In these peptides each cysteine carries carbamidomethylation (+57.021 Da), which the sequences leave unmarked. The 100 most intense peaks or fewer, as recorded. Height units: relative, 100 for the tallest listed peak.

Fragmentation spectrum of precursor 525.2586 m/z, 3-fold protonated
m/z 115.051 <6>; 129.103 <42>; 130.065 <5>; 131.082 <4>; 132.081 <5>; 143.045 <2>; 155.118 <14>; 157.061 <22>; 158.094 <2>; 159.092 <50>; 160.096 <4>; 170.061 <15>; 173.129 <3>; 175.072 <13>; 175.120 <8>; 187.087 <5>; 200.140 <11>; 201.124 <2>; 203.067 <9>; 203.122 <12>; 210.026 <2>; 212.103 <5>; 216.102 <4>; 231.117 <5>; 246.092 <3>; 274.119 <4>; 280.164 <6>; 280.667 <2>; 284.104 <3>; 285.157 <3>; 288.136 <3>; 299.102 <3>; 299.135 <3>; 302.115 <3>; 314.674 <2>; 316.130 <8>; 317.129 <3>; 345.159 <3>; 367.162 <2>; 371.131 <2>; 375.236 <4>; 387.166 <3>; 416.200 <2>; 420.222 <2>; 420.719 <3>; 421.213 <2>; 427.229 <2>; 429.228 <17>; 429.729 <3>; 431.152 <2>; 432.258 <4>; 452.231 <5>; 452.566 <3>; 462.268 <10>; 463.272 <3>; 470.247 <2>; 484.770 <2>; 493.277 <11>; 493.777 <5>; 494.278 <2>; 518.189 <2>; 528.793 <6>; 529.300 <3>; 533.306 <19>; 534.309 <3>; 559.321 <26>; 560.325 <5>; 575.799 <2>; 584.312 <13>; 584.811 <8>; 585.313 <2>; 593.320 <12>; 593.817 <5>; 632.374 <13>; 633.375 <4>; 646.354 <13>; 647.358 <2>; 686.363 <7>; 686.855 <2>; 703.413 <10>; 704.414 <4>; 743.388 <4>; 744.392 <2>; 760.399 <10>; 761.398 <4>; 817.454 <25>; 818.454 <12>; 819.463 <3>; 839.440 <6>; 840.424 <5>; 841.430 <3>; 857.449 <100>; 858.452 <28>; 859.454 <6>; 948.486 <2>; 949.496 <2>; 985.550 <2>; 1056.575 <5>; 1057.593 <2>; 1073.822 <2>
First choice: SDWEAKPNSPSSIR
Est. probability: 99%
Other possibilities: n/a
PTMs: none | Mass error: +0.5 ppm | Intensity explained: 62% | Bonds covered: 11 of 13 | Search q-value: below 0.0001 | Observed mass: 1572.754 Da | Stretches of unproven order: S1-D2, S12-I13
Peaks accounted for:
y(8) 857.449
immonium W 159.092
y(8) isotope 858.452
y(5) 559.321
y(8) 2+ 429.228
a(2) 175.072
y(6) 646.354
y(11)-H2O 2+ 584.312
y(11) 2+ 593.320
y(9) 2+ 493.277
int(AK) 200.140
y(7) 760.399
y(4) 462.268
b(2) 203.067
y(1) 175.120
y(11)-H2O 2+ isotope 584.811
int(WE) 316.130
y(12) 2+ 686.363
y(5) 2+ 280.164
y(8) 2nd isotope 859.454
y(10) 2+ 528.793
y(8)-H2O 839.440
y(8)-NH3 840.424
y(9) 2+ isotope 493.777
y(11) 2+ isotope 593.817
y(10) 1056.575
int(PN) 212.103
y(5) isotope 560.325
int(DW-CO) 274.119
y(3) 375.236
y(7) isotope 761.398
immonium W isotope 160.096
y(10) 2+ isotope 529.300
int(WEA) 387.166
int(WE-CO) 288.136
int(PNS) 299.135
y(8)-NH3 isotope 841.430
int(DW) 302.115
y(8) 2+ isotope 429.729
y(4) isotope 463.272
y(8)-NH3 2+ 420.719
int(SI-CO) 173.129
int(KPNS) 427.229
y(8)-H2O 2+ 420.222
y(9) 985.550
y(6) isotope 647.358
b(4) 518.189
y(6)-H2O 2+ 314.674
y(5) 2+ isotope 280.667
y(9) 2+ 2nd isotope 494.278
y(1)-NH3 158.094
y(11)-H2O 2+ 2nd isotope 585.313
int(SI) 201.124
b(3)-H2O 371.131
Likely co-fragmented peptide: VMNAVTGTVR/2 at m/z 524.29, with b(2) 231.117, b(3) 345.159, b(4) 416.200, y(4) 432.258, y(5) 533.306, y(6) 632.374, y(7) 703.413, y(8) 817.454

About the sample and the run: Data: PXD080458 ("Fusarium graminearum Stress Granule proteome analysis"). Origin (species): Fusarium graminearum. The sample: extract: stress granule-enriched fraction. The protease used was trypsin. The experiment used Q Exactive as its mass spectrometer.